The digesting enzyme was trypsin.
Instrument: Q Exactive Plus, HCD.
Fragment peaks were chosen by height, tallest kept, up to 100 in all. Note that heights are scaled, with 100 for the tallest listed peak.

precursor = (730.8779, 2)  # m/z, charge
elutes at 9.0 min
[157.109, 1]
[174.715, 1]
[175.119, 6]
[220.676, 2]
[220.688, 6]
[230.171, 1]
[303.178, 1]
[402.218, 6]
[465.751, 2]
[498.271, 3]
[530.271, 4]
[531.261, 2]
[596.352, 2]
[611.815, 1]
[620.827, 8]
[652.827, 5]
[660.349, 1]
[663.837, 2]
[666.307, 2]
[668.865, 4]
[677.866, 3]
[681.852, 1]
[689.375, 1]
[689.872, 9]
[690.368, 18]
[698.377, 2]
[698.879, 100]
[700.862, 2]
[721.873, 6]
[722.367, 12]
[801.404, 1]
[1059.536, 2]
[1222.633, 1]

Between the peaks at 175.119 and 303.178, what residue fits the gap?
The step is 128.059; glutamine (Q) has residue mass 128.059 and matches it.

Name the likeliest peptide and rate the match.
[TMT6plex]-GDENRPM[Oxidation]LQR
Estimated confidence: confident, 99%
Close rivals: none in contention

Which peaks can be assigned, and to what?
157.109 [y1-H2O], 175.119 [y1], 230.171 [tag ion], 303.178 [y2], 402.218 [b2], 465.751 [y7 2+], 498.271 [y8-CH4SO 2+], 530.271 [y8 2+], 531.261 [b3], 596.352 [y5-CH4SO], 660.349 [y5], 698.879 [prec-CH4SO 2+], 721.873 [prec-H2O 2+], 722.367 [prec-NH3 2+], 801.404 [b5], 1059.536 [y8], 1222.633 [b9-CH4SO]

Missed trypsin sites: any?
Missed sites: 0.

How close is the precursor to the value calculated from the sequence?
The theoretical value, m/z 730.8775, yields a relative error of +0.5 ppm.